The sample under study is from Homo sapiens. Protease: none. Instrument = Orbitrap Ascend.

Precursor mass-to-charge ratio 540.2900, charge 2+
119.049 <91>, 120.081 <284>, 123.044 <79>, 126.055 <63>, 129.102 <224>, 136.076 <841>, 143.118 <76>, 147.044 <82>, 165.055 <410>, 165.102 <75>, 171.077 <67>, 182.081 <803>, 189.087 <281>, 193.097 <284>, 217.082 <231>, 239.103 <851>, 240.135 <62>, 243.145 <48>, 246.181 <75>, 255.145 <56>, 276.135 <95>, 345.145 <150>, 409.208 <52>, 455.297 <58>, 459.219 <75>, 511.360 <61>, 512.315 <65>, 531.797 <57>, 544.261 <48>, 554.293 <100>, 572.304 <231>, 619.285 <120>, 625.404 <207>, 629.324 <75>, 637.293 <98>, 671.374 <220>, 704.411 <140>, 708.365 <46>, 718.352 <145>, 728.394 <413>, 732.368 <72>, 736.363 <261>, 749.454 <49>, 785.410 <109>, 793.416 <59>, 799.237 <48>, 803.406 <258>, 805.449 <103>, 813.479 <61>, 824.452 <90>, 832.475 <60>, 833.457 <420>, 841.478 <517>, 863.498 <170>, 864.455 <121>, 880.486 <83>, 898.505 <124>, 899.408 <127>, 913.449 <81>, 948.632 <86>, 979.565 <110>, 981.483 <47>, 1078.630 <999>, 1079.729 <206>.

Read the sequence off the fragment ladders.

At charge 2+, a precursor m/z of 540.2900 gives a neutral mass of 1078.565 Da.

From a start of water plus a proton (19.018), the y ions read from the C-terminal end:
y1 182.081: +163.063 = Y
y2 239.103: +57.022 = G
y4 409.208: +170.105 = possibly A + V, or G + L/I (order not shown)
y(n) 749.454: +340.246 = an open gap
y(n) 863.498: +114.044 = N
The gap from the last y ion to the whole peptide (MH+) is 216.07, which corresponds to possibly C + L/I, or D + T, or E + S (order not shown)

b series, read from the N-terminus, starting from a proton (1.007):
b2 217.082: +216.075 = possibly C + L/I, or D + T, or E + S (order not shown)
b4 459.219: +242.137 = possibly E + L/I, or K + N (order not shown)
b5 572.304: +113.085 = L/I
b6 671.374: +99.070 = V
b7 728.394: +57.020 = G
b8 841.478: +113.084 = L/I
b9 898.505: +57.027 = G
Final b -> MH+ less water: 163.06 = Y

Between the cleavages of b 459.219 and y 749.454, by the precursor mass: 128.09 = K

That gives [216.075]NKLVGLGY; these steps do not settle the rest. Read L as L or I.

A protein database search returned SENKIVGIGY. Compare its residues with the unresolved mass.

216.075 = SE (calculated 216.075)
The whole peptide comes to 1078.566 Da, against 1078.565 measured.

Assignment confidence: secure, 99%
Identified fragments: 239.103 = y2; 136.076 = imm(Y); 182.081 = y1; 841.478 = b8; 728.394 = b7; 189.087 = a2; 217.082 = b2; 572.304 = b5; 671.374 = b6; 863.498 = y8; 898.505 = b9; 554.293 = b5-H2O; 824.452 = b8-NH3; 880.486 = b9-H2O; 459.219 = b4; 813.479 = a8; 455.297 = internal NKIV; 409.208 = y4; 749.454 = y7; 243.145 = internal NK